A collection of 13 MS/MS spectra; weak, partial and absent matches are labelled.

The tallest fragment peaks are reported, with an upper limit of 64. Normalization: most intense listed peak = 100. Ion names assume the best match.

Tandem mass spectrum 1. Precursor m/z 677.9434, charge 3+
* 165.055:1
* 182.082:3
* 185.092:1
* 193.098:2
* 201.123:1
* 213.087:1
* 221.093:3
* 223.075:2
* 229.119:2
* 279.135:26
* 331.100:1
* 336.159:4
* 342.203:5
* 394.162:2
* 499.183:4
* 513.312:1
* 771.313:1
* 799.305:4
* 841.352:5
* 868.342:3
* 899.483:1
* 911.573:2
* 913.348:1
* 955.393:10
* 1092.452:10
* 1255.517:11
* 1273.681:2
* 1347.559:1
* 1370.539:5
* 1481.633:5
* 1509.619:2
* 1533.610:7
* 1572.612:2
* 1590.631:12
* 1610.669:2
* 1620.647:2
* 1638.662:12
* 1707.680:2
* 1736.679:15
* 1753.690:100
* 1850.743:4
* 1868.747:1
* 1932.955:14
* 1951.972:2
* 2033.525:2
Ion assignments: [(182.082, "y_1"), (279.135, "y_2"), (394.162, "y_3"), (1868.747, "y_15"), (221.093, "b_2"), (499.183, "b_4"), (799.305, "b_6"), (913.348, "b_7"), (1509.619, "b_12"), (1638.662, "b_13"), (1753.690, "b_14"), (1850.743, "b_15"), (1620.647, "b_13-H2O"), (868.342, "b_14-H2O++"), (193.098, "a_2"), (771.313, "a_6"), (1481.633, "a_12"), (1610.669, "a_13"), (185.092, "internal-DP-CO"), (213.087, "internal-DP")]
Suggested sequence: YGYDYHNYRGGYEDPY
Chance of being right: 99%
Also possible: n/a
Calculated mass: 2030.8071 Da

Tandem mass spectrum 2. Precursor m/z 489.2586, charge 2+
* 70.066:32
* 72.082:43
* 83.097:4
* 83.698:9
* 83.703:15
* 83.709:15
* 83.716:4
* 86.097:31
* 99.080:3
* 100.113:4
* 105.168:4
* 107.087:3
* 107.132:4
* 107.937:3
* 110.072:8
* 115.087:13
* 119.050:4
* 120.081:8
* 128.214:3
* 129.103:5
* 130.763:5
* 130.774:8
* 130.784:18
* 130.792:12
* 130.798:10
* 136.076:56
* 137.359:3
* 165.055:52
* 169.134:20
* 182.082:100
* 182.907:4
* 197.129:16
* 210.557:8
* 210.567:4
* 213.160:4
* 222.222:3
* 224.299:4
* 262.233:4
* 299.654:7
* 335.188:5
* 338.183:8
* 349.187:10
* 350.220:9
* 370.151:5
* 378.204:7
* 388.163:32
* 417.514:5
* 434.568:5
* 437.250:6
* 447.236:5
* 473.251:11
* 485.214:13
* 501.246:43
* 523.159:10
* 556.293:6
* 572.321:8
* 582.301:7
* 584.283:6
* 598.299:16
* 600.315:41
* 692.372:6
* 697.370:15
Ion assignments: [(182.082, "y_1"), (378.204, "y_3"), (388.163, "b_3"), (501.246, "b_4"), (600.315, "b_5"), (697.370, "b_6"), (349.187, "b_6++"), (370.151, "b_3-H2O"), (582.301, "b_5-H2O"), (473.251, "a_4"), (572.321, "a_5"), (169.134, "internal-VP-CO"), (197.129, "internal-VP"), (213.160, "internal-LV"), (338.183, "internal-SHL"), (350.220, "internal-HLV"), (437.250, "internal-SHLV"), (70.066, "Imm-P"), (72.082, "Imm-V"), (86.097, "Imm-L/I"), (110.072, "Imm-H"), (136.076, "Imm-Y")]
Suggested sequence: YSHLVPVY
Chance of being right: 80%
Also possible: n/a

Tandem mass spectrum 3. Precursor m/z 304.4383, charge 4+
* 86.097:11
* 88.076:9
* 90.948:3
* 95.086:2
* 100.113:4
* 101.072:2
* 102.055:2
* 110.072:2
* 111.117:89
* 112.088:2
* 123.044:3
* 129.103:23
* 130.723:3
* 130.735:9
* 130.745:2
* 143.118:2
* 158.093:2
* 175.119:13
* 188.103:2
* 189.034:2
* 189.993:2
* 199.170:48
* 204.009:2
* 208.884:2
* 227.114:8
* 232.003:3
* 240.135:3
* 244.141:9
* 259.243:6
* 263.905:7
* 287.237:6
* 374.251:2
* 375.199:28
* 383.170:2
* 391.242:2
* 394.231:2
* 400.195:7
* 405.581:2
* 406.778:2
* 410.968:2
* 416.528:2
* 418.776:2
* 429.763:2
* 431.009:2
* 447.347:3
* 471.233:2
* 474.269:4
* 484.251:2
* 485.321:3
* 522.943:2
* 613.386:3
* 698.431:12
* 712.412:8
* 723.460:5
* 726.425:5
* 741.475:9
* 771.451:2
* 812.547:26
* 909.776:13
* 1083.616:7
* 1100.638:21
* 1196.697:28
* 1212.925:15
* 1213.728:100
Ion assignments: [(175.119, "y_1"), (375.199, "y_3"), (188.103, "y_3++"), (474.269, "y_4"), (429.763, "y_7++"), (244.141, "b_2"), (485.321, "b_4"), (613.386, "b_5"), (741.475, "b_6"), (158.093, "y_1-NH3"), (712.412, "y_6-H2O"), (227.114, "b_2-NH3"), (723.460, "b_6-H2O"), (405.581, "precursor+++"), (86.097, "Imm-L/I"), (101.072, "Imm-Q"), (102.055, "Imm-E"), (112.088, "Imm-R-NH3")]
Suggested sequence: SRLKQKVAER
Chance of being right: 99%
Also possible: n/a
Calculated mass: 1213.7255 Da

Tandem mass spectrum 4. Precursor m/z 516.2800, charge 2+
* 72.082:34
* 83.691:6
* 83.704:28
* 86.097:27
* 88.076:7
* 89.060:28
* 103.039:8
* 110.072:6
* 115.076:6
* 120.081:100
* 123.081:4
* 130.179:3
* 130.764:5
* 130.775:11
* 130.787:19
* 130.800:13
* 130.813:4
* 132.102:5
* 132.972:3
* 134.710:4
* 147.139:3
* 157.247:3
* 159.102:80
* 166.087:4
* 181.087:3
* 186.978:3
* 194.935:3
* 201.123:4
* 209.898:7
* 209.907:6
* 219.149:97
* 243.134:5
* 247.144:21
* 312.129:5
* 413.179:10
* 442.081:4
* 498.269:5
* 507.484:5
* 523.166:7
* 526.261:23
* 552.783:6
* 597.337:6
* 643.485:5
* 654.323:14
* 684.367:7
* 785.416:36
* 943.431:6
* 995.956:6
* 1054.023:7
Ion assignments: [(132.102, "y_1"), (597.337, "y_5"), (684.367, "y_6"), (785.416, "y_7"), (247.144, "b_2"), (243.134, "y_2-NH3"), (219.149, "a_2"), (201.123, "internal-VT"), (312.129, "internal-SSH"), (413.179, "internal-TSSH"), (72.082, "Imm-V"), (86.097, "Imm-L/I"), (110.072, "Imm-H"), (120.081, "Imm-F")]
Suggested sequence: FVTSSHLQL
Chance of being right: 85%
Also possible: n/a
Calculated mass: 1030.5447 Da

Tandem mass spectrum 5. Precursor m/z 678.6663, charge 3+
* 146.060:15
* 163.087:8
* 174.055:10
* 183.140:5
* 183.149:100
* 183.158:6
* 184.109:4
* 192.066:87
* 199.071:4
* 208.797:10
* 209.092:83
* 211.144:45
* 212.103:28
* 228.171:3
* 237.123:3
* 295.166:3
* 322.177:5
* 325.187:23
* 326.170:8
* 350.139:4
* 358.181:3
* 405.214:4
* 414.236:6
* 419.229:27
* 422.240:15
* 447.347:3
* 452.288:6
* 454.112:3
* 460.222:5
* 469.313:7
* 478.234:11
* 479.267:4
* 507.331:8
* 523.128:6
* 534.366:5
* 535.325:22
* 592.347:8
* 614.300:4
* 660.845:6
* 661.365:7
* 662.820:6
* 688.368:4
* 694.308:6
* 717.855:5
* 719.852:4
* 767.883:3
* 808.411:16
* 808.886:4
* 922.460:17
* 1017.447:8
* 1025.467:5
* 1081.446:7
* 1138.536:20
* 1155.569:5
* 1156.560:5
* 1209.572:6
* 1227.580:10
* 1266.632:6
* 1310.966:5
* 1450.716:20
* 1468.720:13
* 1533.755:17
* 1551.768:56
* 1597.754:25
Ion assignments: none made
Suggested sequence: none found

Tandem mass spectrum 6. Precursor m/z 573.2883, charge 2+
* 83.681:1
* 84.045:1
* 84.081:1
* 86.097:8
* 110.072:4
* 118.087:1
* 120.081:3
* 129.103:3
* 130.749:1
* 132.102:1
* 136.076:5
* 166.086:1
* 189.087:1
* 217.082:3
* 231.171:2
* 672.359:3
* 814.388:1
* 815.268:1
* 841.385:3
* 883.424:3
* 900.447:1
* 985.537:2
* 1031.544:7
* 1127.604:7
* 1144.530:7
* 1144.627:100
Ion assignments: none made
Suggested sequence: no peptide assigned

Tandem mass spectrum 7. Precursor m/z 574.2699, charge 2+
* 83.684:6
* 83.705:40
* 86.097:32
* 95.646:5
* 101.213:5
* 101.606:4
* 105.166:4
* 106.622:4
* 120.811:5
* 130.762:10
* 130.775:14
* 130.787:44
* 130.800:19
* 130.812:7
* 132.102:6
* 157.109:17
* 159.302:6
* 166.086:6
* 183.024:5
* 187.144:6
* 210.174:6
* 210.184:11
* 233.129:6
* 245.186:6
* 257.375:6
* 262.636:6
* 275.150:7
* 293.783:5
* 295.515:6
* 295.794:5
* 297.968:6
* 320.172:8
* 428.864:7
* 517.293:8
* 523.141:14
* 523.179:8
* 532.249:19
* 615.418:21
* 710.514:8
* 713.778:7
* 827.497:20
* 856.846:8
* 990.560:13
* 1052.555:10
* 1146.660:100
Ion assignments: none made
Suggested sequence: not identified

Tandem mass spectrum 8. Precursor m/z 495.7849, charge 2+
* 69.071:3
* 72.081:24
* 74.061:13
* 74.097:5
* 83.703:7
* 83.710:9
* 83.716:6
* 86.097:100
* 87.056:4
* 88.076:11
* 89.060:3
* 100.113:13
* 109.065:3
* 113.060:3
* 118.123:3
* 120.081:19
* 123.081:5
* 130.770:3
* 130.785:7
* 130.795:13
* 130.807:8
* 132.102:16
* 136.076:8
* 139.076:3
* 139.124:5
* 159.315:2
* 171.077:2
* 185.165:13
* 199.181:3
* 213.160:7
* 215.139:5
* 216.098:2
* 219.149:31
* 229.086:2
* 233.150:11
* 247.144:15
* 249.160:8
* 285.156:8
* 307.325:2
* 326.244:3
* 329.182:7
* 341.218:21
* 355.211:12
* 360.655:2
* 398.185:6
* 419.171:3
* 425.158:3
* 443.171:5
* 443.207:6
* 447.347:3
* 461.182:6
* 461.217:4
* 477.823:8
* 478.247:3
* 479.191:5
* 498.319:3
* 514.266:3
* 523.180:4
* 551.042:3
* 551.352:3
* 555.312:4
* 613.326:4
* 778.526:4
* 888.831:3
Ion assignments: none made
Suggested sequence: unidentified

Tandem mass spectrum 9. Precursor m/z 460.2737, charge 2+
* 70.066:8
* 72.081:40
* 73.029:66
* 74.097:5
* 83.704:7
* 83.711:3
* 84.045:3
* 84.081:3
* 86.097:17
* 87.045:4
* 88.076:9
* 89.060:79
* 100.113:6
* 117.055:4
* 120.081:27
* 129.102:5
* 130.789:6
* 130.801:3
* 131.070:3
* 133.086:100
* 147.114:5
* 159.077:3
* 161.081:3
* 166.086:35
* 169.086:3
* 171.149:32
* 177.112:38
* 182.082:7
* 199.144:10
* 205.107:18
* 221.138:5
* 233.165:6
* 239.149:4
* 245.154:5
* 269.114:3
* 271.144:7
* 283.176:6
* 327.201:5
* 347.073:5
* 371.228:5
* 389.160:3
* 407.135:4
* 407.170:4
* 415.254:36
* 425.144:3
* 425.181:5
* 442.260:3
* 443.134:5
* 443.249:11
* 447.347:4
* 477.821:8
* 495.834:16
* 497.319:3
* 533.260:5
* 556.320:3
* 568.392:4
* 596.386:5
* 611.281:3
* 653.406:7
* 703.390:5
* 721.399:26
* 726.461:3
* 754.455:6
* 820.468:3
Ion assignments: [(166.086, "y_1"), (721.399, "y_7"), (820.468, "y_8"), (199.144, "b_2"), (497.319, "b_5"), (596.386, "b_6"), (653.406, "b_7"), (754.455, "b_8"), (703.390, "y_7-H2O"), (171.149, "a_2"), (568.392, "a_6"), (726.461, "a_8"), (72.081, "Imm-V"), (120.081, "Imm-F")]
Suggested sequence: VVARAVGTF
Chance of being right: 90%
Also possible: n/a
Calculated mass: 918.5287 Da

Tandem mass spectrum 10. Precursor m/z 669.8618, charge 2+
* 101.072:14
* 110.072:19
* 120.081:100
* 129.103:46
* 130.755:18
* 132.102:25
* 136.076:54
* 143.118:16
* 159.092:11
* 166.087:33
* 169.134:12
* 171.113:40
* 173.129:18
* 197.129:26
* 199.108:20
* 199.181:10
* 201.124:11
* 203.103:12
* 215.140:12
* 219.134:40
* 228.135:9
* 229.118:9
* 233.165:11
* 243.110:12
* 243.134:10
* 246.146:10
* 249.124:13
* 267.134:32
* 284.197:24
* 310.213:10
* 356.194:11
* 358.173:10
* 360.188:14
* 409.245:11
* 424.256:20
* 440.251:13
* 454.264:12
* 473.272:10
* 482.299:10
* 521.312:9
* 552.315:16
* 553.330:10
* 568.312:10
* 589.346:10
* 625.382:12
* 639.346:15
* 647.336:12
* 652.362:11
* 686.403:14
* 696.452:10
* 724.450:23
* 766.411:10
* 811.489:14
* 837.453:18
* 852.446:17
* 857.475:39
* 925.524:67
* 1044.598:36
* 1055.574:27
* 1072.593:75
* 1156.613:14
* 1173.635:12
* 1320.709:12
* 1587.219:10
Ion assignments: [(166.087, "y_1"), (267.134, "y_2"), (625.382, "b_6"), (724.450, "b_7"), (811.489, "b_8"), (925.524, "b_9"), (1072.593, "b_10"), (1173.635, "b_11"), (249.124, "y_2-H2O"), (454.264, "b_9-H2O++"), (1055.574, "b_10-NH3"), (1156.613, "b_11-NH3"), (696.452, "a_7"), (1044.598, "a_10"), (243.110, "internal-GAN"), (356.194, "internal-IGAN"), (120.081, "Imm-F")]
Suggested sequence: IRIGANVSNFTF
Chance of being right: 98%
Also possible: n/a
Calculated mass: 1337.7092 Da

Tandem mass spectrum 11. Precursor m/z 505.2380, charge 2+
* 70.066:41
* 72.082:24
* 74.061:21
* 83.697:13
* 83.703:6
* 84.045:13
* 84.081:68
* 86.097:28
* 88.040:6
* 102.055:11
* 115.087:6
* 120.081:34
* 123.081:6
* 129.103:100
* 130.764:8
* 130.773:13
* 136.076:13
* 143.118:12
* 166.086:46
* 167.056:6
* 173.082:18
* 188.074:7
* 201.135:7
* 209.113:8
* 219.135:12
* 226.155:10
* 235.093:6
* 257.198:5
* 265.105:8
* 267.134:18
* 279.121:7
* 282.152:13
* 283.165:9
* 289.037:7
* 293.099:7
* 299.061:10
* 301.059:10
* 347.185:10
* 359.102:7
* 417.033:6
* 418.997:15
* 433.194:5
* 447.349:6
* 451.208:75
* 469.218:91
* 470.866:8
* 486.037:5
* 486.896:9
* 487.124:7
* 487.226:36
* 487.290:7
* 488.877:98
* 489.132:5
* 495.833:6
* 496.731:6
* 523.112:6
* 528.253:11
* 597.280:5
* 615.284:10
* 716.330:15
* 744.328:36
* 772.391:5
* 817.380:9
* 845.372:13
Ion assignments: none made
Suggested sequence: no peptide assigned

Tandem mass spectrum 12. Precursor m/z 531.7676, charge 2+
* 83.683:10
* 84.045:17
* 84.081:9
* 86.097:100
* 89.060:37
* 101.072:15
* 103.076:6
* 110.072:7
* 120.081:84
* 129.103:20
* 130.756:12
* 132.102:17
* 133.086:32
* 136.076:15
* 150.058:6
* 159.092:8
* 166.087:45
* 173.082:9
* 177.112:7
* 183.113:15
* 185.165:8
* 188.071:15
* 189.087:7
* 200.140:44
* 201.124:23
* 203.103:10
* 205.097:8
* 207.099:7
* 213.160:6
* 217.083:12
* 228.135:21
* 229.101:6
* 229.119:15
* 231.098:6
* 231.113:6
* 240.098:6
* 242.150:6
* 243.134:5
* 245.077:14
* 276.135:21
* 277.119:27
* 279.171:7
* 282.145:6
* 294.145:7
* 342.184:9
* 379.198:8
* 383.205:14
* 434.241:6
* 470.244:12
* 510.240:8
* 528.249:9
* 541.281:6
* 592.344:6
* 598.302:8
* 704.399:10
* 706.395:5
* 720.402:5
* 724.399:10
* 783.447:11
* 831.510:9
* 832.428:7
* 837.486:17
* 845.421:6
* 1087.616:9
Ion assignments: [(166.087, "y_1"), (294.145, "y_2"), (229.119, "b_2"), (528.249, "b_5"), (276.135, "y_2-H2O"), (277.119, "y_2-NH3"), (282.145, "b_3-H2O"), (379.198, "b_4-H2O"), (510.240, "b_5-H2O"), (201.124, "a_2"), (342.184, "internal-PML"), (470.244, "internal-PMLQ"), (598.302, "internal-PMLQQ"), (84.045, "Imm-E-H2O"), (86.097, "Imm-L/I"), (101.072, "Imm-Q"), (120.081, "Imm-F")]
Suggested sequence: EVAPMLQQF
Chance of being right: 85%
Also possible: n/a
Calculated mass: 1061.5216 Da

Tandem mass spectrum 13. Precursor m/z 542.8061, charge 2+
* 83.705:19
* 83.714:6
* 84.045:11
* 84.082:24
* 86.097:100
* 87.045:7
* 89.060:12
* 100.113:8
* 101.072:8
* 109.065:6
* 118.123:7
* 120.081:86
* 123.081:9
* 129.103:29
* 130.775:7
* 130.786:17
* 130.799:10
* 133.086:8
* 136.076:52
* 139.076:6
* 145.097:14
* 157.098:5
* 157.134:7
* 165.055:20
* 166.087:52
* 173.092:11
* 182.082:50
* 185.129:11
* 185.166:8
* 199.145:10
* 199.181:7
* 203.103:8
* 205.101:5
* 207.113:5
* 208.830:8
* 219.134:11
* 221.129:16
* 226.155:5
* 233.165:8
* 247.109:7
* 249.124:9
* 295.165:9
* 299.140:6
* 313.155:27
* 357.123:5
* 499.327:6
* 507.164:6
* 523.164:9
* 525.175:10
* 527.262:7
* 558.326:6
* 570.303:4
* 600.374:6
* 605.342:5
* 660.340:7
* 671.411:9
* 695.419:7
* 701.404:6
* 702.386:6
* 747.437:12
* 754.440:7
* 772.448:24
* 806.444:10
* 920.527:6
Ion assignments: [(166.087, "y_1"), (313.155, "y_2"), (173.092, "b_2"), (558.326, "b_5"), (671.411, "b_6"), (772.448, "b_7"), (754.440, "b_7-H2O"), (145.097, "a_2"), (499.327, "internal-KKEI"), (84.045, "Imm-E-H2O"), (84.082, "Imm-K-NH3"), (86.097, "Imm-L/I"), (120.081, "Imm-F")]
Suggested sequence: ATKKEITFF
Chance of being right: 85%
Also possible: n/a
Calculated mass: 1083.5964 Da

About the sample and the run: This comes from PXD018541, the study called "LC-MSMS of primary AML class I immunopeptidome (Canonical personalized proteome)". Source organism: Homo sapiens. Protease treatment was omitted before the peptides were measured. Acquisition instrument: Q Exactive HF.